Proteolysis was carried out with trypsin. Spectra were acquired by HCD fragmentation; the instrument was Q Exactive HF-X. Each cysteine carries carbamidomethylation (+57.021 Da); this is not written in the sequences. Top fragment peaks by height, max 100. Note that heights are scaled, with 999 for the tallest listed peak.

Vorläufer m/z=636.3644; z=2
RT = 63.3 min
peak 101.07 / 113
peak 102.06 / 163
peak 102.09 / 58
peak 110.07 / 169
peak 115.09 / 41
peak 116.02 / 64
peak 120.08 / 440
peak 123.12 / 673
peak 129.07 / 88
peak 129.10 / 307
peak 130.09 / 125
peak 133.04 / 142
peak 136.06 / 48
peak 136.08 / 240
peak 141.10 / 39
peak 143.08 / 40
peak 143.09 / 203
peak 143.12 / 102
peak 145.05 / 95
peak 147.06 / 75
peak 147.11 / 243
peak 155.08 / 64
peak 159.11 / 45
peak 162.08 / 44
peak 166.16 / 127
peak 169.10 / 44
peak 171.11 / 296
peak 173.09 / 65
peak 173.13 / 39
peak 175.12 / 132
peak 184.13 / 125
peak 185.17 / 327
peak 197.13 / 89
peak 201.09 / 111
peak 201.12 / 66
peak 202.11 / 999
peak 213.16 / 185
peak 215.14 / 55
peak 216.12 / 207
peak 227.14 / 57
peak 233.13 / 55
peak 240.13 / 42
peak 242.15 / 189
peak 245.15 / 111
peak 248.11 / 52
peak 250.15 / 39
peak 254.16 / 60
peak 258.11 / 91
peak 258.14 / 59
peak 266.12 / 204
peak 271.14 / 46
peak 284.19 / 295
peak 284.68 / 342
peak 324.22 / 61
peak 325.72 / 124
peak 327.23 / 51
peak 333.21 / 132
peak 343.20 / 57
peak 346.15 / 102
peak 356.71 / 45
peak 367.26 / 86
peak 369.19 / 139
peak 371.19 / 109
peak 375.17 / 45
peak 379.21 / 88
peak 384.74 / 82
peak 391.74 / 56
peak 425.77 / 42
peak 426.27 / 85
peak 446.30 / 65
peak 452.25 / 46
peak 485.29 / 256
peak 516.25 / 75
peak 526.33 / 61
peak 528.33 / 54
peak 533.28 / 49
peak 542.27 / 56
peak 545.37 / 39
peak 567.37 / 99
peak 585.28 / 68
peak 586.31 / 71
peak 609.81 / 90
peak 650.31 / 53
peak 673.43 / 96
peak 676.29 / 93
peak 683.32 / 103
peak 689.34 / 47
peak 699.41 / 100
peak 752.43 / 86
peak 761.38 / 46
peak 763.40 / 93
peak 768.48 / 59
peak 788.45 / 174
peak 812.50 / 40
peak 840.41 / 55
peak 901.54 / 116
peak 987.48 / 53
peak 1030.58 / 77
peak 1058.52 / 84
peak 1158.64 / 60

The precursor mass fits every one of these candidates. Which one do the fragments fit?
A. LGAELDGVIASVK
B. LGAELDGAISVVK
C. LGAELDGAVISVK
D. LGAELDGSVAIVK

C, namely LGAELDGAVISVK. b and y ions matched in the spectrum: 10 for A, 10 for B, 12 for C and 9 for D.

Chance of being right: 0.99
Ions assigned:
147.11 → y1+
333.21 → y3+
446.30 → y4+
545.37 → y5+
673.43 → y7+
788.45 → y8+
901.54 → y9+
1030.58 → y10+
1158.64 → y12+
171.11 → b2+
242.15 → b3+
371.19 → b4+
129.10 → y1-H2O+
130.09 → y1-NH3+
143.12 → a2+
343.20 → a4+
102.06 → imm E